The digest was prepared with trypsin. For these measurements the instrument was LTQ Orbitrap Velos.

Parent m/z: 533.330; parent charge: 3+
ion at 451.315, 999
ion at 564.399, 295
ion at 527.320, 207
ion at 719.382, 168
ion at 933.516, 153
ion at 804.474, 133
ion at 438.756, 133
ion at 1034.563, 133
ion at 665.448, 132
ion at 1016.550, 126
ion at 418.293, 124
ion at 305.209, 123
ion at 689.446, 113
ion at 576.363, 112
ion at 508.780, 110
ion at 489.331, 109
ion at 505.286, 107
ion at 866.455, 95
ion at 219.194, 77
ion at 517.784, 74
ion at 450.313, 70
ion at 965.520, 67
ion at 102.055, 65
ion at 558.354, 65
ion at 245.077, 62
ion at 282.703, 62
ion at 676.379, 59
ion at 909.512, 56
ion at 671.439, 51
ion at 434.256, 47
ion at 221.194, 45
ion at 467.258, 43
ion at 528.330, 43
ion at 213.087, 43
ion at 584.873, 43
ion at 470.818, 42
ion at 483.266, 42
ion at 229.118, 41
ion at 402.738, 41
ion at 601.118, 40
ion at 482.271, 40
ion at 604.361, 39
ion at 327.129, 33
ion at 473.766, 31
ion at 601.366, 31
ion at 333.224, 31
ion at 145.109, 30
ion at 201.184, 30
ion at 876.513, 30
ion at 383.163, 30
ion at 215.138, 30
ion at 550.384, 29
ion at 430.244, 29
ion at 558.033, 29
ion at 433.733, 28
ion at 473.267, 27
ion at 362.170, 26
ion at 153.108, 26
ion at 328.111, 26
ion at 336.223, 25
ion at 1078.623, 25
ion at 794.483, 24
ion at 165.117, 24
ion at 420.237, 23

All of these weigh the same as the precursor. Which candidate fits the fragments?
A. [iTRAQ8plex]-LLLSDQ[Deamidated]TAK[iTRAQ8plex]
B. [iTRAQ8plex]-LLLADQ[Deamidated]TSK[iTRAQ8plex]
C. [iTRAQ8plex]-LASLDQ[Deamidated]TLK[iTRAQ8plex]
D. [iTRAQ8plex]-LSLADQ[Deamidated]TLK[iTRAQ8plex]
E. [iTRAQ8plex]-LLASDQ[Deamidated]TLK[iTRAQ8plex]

Answer: C

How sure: confident
Identified fragments: internal TL = 215.14, internal LD = 229.12, internal DQ[Deamidated] = 245.08, y2²⁺ = 282.70, cleaved tag = 305.21, y3²⁺ = 333.22, b1 = 418.29, y1 = 451.32, b2 = 489.33, precursor-H2O³⁺ = 527.32, b3-H2O = 558.35, y2 = 564.40, b3 = 576.36, y3 = 665.45, b4-H2O = 671.44, b4 = 689.45, y4 = 794.48, b5 = 804.47, y5 = 909.51, b6 = 933.52, b7-H2O = 1016.55, b7 = 1034.56